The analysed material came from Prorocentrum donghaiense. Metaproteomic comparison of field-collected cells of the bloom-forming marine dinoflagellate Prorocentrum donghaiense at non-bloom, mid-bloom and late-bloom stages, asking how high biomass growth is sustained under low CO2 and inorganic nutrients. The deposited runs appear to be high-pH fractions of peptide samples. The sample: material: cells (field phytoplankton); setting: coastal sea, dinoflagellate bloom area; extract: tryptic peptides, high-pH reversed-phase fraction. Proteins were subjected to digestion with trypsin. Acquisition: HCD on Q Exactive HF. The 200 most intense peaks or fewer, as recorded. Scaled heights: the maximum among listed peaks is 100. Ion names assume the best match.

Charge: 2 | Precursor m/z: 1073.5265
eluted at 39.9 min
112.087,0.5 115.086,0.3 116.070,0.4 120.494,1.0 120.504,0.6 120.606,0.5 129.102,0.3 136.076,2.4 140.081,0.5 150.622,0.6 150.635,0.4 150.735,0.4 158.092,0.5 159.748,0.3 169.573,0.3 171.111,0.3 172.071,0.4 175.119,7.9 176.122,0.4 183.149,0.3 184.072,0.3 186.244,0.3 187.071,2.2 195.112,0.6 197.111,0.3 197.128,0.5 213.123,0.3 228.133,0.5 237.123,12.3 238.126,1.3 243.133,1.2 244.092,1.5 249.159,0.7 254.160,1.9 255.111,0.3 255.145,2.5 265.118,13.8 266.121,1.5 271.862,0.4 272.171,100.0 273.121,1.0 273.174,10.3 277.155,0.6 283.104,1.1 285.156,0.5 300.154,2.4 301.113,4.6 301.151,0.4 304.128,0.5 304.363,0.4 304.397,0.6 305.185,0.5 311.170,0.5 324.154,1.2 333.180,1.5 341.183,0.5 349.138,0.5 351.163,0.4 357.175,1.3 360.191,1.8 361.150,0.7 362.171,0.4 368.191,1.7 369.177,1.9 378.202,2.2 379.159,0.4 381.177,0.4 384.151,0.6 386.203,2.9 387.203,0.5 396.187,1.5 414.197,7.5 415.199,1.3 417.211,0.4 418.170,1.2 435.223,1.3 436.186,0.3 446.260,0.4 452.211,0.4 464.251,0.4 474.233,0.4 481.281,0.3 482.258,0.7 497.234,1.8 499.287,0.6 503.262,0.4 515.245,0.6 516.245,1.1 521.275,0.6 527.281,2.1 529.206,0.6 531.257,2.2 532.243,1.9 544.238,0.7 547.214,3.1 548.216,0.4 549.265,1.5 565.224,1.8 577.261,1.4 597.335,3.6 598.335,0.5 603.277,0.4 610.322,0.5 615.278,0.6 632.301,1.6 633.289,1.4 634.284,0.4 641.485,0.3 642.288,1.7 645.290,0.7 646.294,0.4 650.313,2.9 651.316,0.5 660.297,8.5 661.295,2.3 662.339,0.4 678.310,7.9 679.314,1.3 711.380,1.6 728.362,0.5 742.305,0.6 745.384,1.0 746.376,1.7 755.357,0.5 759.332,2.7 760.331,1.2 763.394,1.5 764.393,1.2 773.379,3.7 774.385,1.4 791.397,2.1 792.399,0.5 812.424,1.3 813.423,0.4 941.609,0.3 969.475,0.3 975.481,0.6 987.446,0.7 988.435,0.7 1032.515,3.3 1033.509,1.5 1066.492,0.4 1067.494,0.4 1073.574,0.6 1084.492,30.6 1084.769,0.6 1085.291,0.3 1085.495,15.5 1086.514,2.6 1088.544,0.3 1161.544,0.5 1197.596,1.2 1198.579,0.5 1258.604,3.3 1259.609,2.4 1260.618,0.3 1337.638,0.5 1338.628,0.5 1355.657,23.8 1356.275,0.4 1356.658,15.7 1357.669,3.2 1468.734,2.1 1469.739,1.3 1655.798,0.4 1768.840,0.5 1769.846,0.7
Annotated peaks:
- 175.119: y1
- 272.171: y2
- 597.335: y5
- 711.380: y6
- 812.424: y7
- 975.481: y8
- 1032.515: y9
- 1161.544: y10
- 1258.604: y11
- 1355.657: y12
- 1468.734: y13
- 1768.840: y17
- 265.118: b2
- 378.202: b3
- 435.223: b4
- 549.265: b6
- 678.310: b7
- 791.397: b8
- 158.092: y1-NH3
- 254.160: y2-H2O
- 255.145: y2-NH3
- 1337.638: y12-H2O
- 1338.628: y12-NH3
- 360.191: b3-H2O
- 417.211: b4-H2O
- 474.233: b5-H2O
- 531.257: b6-H2O
- 660.297: b7-H2O
- 773.379: b8-H2O
- 237.123: a2
- 650.313: a7
- 763.394: a8
- 171.111: internal IG
- 172.071: internal GGG
- 187.071: internal GE
- 195.112: internal PP
- 228.133: internal IGG
- 243.133: internal EL
- 244.092: internal GGE
- 249.159: internal YI-CO
- 277.155: internal YI
- 285.156: internal IGGG
- 300.154: internal GEL
- 301.113: internal GGGE
- 324.154: internal PPE
- 357.175: internal GGEL
- 361.150: internal YTN-H2O
- 379.159: internal YTN
- 381.177: internal PPEG
- 544.238: internal PPEGY
- 645.290: internal PPEGYT
- 112.087: immonium R-NH3
- 136.076: immonium Y
- 176.122: y1 isotope
- 238.126: a2 isotope
- 266.121: b2 isotope
- 273.174: y2 isotope
- 598.335: y5 isotope
- 646.294: internal PPEGYT isotope
- 651.316: a7 isotope
- 661.295: b7-H2O isotope
- 679.314: b7 isotope
- 764.393: a8 isotope
- 774.385: b8-H2O isotope
- 792.399: b8 isotope
- 813.423: y7 isotope
- 1033.509: y9 isotope
- 1259.609: y11 isotope
- 1260.618: y11 2nd isotope
- 1356.658: y12 isotope
- 1357.669: y12 2nd isotope
- 1469.739: y13 isotope
- 1769.846: y17 isotope
Possible sequences:
- TYIGGGELPPEGYTNPLDPR | 0.99
Modified residues: none
Chemical formula: C96H144N24O32
Monoisotopic mass: 2145.0378 Da
Mass error: +0.3 ppm
Explained intensity: 70%
Cleavages seen: 15 of 19
Order not fixed by the main ion series: T1-Y2, P16-D18